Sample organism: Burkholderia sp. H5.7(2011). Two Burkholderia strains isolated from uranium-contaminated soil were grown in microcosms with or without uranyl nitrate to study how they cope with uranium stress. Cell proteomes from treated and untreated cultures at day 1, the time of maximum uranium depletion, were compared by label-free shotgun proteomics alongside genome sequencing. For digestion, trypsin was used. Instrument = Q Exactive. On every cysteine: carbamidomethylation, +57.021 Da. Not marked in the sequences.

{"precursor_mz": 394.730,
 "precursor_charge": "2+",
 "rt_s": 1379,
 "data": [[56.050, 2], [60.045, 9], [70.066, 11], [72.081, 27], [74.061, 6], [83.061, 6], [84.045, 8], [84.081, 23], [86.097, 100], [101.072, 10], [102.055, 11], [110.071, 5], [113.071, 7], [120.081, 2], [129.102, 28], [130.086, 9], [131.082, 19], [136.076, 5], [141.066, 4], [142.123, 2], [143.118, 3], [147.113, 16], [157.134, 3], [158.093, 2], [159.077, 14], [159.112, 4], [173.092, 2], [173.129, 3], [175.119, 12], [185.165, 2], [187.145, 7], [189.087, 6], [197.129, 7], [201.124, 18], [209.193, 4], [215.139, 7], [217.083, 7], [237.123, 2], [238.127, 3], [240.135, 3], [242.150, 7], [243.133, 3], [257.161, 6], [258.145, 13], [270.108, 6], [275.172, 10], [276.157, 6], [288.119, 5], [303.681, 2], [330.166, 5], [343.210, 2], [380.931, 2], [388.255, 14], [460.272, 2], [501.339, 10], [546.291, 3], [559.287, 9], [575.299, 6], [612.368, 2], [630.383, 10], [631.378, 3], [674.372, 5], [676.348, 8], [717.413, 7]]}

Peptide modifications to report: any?
No, there is none to report.

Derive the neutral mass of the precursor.
It comes to 787.445 Da, via (m/z − 1.00728) × 2.

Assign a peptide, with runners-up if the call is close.
ASELLQK
Estimated confidence: confident, 99%
Other candidates: -

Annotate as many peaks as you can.
imm(S) 60.045, imm(E-H2O) 84.045, imm(K-NH3) 84.081, imm(L/I) 86.097, imm(Q) 101.072, imm(E) 102.055, y1-H2O+ 129.102, y1-NH3+ 130.086, a2+ 131.082, b2-H2O+ 141.066, y1+ 147.113, b2+ 159.077, int SE-CO 189.087, int EL-CO 215.139, int SE 217.083, int LQ 242.150, int EL 243.133, y2-H2O+ 257.161, y2-NH3+ 258.145, b3-H2O+ 270.108, y2+ 275.172, b3+ 288.119, int SEL 330.166, y3+ 388.255, y4+ 501.339, y5-H2O+ 612.368, y5+ 630.383, y6+ 717.413